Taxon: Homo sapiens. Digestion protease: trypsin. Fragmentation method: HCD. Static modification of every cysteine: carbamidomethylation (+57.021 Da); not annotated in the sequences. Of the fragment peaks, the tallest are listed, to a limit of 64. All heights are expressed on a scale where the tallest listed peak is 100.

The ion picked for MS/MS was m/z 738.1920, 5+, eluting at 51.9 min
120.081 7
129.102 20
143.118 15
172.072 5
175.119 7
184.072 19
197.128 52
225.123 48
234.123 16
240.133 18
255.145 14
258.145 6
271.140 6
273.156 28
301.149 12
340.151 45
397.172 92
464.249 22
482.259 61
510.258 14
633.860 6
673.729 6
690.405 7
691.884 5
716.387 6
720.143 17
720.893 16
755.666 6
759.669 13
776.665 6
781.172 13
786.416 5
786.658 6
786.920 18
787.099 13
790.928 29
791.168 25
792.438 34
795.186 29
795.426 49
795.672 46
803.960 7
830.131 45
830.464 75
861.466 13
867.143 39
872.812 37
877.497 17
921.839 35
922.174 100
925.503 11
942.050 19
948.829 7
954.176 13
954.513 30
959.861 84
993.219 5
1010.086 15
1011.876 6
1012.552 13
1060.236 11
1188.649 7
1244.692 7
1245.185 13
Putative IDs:
#1 [-17.0265]-QIDGIGSGVNFQLNNQHKFNILILYSTTRKER 99%
Molecular formula: C164H260N48O49
Calculated monoisotopic mass: 3685.9329 Da
Cleavages seen: 16 of 31
Protein's organism: Homo sapiens
Explained peaks: y22+++ isotope at 922.174, b4 at 397.172, y23+++ at 959.861, y20+++ isotope at 830.464, a5 at 482.259, a2 at 197.128, b2 at 225.123, b3 at 340.151, y20+++ at 830.131, y21+++ at 872.812, y22+++ at 921.839, y19+++ at 792.438, int IGS-H2O at 240.133, y7 at 877.497, y16++ at 1010.086, b5 at 510.258, y20++ isotope at 1245.185, int GSGV at 301.149, immonium F at 120.081, y11++ at 690.405, y20++ at 1244.692, y1 at 175.119, y13++ at 803.960, y25+++ at 1011.876, int GVN at 271.140, y10++ at 633.860, int IGS at 258.145, y16+++ at 673.729